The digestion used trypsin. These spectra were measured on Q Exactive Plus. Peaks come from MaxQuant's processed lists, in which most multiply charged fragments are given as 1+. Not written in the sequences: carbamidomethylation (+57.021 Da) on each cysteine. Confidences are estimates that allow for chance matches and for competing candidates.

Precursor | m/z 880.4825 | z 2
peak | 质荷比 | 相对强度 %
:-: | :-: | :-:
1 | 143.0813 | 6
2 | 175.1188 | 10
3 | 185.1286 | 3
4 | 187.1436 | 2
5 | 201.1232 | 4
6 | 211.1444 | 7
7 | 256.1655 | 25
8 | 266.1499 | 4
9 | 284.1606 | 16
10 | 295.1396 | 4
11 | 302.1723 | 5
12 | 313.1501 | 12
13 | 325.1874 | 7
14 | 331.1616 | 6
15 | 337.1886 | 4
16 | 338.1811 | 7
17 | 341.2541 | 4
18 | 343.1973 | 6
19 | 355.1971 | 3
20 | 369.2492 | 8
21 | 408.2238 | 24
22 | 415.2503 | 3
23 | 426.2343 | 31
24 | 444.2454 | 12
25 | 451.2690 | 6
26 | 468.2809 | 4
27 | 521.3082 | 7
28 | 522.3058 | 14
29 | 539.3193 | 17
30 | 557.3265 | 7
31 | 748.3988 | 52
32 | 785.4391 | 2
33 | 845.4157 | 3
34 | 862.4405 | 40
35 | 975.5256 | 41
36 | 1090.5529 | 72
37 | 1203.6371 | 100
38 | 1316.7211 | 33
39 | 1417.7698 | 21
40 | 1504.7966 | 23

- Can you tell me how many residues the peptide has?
  Number of residues: 16.

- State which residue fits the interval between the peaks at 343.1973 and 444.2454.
  Observed 101.0481, residue mass 101.0477, matched to threonine (T).

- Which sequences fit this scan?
  AAISTILDLNPEALYR (99%)

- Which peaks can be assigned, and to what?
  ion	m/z
y1 +R	175.1188
y2 +Y	338.1811
y3 +L	451.2690
y4 +A	522.3058
y6 +PE	748.3988
y7 +N	862.4405
y8 +L	975.5256
y9 +D	1090.5529
y10 +L	1203.6371
y11 +I	1316.7211
y12 +T	1417.7698
y13 +S	1504.7966
b2 +AA	143.0813
b3 +I	256.1655
b4 +S	343.1973
b5 +T	444.2454
b6 +I	557.3265
b8 +LD	785.4391
y7-NH3	845.4157
b4-H2O	325.1874
b5-H2O	426.2343
b6-H2O	539.3193
int(AI)	185.1286
int(IS)	201.1232
int(IST-H2O)	284.1606
int(IST)	302.1723